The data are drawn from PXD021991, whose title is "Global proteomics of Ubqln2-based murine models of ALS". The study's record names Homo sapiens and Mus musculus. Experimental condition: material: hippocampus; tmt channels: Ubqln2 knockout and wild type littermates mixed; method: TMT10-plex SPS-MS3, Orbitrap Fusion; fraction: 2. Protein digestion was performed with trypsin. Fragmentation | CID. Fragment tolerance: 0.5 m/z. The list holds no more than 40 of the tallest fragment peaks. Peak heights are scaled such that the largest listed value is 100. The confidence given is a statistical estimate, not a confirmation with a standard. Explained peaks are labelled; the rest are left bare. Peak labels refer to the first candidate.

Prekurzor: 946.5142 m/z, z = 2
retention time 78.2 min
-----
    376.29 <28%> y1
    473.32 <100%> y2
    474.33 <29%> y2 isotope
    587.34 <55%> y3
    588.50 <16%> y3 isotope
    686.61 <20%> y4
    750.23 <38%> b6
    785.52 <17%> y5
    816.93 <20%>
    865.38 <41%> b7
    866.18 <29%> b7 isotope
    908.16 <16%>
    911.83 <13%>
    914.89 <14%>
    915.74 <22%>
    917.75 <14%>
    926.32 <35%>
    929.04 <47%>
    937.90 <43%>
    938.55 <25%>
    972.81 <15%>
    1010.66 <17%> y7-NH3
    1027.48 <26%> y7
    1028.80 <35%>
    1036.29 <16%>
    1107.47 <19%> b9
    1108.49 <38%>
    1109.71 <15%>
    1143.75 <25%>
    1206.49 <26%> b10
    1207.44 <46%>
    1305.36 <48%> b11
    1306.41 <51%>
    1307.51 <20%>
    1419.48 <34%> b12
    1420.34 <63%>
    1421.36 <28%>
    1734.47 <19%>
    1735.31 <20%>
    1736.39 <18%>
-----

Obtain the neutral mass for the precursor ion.
From (m/z − 1.00728) × 2 we get 1891.014 Da.

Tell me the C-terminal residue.
Lysine, written K.

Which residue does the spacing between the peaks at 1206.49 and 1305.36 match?
gap=98.87; residue=valine (V); residue mass=99.07

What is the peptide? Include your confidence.
[+229.1629]-GFGGSDDELVVNPK[+229.1629]
Estimated confidence: 0.99